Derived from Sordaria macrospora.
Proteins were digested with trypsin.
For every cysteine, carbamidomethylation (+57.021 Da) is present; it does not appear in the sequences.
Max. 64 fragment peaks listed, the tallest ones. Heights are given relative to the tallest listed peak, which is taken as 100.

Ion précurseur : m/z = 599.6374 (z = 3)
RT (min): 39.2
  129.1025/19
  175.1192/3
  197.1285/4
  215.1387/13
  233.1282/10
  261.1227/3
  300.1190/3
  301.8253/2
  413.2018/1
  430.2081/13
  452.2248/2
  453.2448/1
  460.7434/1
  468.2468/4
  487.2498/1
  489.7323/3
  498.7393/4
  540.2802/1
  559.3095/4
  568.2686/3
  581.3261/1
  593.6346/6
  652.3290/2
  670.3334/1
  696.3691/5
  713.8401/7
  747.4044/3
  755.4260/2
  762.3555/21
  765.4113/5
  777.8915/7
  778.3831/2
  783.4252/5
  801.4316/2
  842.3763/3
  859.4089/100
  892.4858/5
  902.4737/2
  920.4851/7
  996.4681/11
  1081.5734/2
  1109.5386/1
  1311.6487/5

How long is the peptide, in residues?
14 amino acid residues.

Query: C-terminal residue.
R (arginine).

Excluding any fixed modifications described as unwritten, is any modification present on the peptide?
No reportable modification.

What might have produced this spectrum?
- ELKDTTLHPYFNYR - 99%

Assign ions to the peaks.
175.1192 y1
215.1387 a2
233.1282 int(PY-CO)
261.1227 int(PY)
430.2081 y6 2+
452.2248 y3
453.2448 int(TTLH)
460.7434 b8-H2O 2+
468.2468 b4-H2O
498.7393 y7 2+
593.6346 prec-H2O 3+
670.3334 b6-H2O
713.8401 y11 2+
762.3555 y5
777.8915 y12 2+
783.4252 b7-H2O
801.4316 b7
842.3763 y6-NH3
859.4089 y6
920.4851 b8-H2O
996.4681 y7
1311.6487 y10